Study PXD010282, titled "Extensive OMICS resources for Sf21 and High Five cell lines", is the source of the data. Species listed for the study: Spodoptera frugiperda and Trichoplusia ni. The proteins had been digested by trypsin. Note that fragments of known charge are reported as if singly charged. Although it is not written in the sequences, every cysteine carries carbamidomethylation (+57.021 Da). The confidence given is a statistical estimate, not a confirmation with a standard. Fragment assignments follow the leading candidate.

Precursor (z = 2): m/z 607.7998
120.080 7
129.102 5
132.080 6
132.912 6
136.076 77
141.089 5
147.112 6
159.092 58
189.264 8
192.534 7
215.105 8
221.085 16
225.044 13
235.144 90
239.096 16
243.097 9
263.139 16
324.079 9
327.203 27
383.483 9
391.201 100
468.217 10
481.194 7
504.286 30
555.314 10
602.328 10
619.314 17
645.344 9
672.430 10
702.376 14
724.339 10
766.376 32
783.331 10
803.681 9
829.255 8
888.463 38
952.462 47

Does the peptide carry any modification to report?
Yes, it is modified: oxidation on M8.

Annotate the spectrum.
{"y1 +K": 147.112, "y3 +PM[Oxidation]": 391.201, "y4 +L": 504.286, "y5 +D": 619.314, "y6 +F": 766.376, "y7 +W": 952.462, "b2 +VY": 263.139, "y1-H2O": 129.102, "y3-CH4SO": 327.203, "y5-CH4SO": 555.314, "y7-CH4SO": 888.463, "y7-NH3 2+": 468.217, "a2": 235.144, "imm(F)": 120.080, "imm(Y)": 136.076, "imm(W)": 159.092}

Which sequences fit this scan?
VYWFDLPM[Oxidation]K - 99%

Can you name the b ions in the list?
b2.

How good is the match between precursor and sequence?
+0.7 ppm, based on a calculated m/z of 607.7994.

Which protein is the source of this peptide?
Thioredoxin domain-containing protein (LOC113500696, A0A7E5W9R0, Trichoplusia ni), residues 213 to 221.

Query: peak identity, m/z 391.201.
For m/z 391.201, the assignment is y3: the last 3 residues (PMK), charge 1+.